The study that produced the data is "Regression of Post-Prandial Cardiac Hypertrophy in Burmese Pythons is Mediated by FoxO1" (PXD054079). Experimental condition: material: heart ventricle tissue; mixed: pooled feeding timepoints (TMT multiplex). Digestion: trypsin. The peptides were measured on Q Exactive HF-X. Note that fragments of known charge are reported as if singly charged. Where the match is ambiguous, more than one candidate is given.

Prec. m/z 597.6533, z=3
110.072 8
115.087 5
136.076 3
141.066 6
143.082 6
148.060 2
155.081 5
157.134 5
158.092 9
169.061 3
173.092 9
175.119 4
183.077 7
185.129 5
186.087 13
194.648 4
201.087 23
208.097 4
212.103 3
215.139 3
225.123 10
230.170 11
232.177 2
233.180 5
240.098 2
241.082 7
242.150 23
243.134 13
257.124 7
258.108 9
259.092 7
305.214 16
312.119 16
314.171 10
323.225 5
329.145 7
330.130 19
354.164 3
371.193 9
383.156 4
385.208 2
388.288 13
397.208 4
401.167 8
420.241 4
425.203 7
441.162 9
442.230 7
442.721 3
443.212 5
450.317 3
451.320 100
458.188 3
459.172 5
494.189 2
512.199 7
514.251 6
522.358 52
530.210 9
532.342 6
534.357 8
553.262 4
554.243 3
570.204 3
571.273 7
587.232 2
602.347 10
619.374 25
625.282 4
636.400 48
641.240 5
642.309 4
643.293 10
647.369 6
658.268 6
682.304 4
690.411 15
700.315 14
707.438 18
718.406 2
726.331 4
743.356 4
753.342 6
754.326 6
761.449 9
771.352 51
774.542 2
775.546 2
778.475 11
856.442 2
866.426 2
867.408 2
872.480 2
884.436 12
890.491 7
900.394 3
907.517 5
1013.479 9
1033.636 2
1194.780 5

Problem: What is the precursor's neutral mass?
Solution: 1789.938 Da = 3 × (m/z − 1.00728).

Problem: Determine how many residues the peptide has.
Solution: Length: 14 residues.

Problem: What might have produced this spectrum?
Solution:
1. LQEAEEAIEAANAK[TMTpro] (prob. 0.98)

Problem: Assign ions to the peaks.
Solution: y1+ 451.320 | y2+ 522.358 | y3+ 636.400 | y4+ 707.438 | y5+ 778.475 | y6+ 907.517 | b2+ 242.150 | b3+ 371.193 | b4+ 442.230 | b5+ 571.273 | b6+ 700.315 | b7+ 771.352 | b8+ 884.436 | b9+ 1013.479 | y3-NH3+ 619.374 | y4-NH3+ 690.411 | y5-NH3+ 761.449 | y6-NH3+ 890.491 | b2-NH3+ 225.123 | b3-NH3+ 354.164 | b4-NH3+ 425.203 | b5-H2O+ 553.262 | b5-NH3+ 554.243 | b6-H2O+ 682.304 | b7-H2O+ 753.342 | b7-NH3+ 754.326 | b8-H2O+ 866.426 | b8-NH3+ 867.408 | a7+ 743.356 | a8+ 856.442 | AA-CO internal 115.087 | AA internal 143.082 | AI-CO internal 157.134 | AN-CO internal 158.092 | EA-CO internal 173.092 | EA-H2O internal 183.077 | AI internal 185.129 | AN internal 186.087 | EA internal 201.087 | IE-CO internal 215.139 | QE-H2O internal 240.098 | EE-H2O internal 241.082 | IE internal 243.134 | AAN internal 257.124 | QE internal 258.108 | EE internal 259.092 | EAE-H2O internal 312.119 | EAI internal 314.171 | QEA internal 329.145 | EAE internal 330.130 | AIEA internal 385.208 | AEEA internal 401.167 | EEAI internal 443.212 | QEAE internal 458.188 | EAEE internal 459.172 | cleaved tag 305.214

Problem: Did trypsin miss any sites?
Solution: There are none.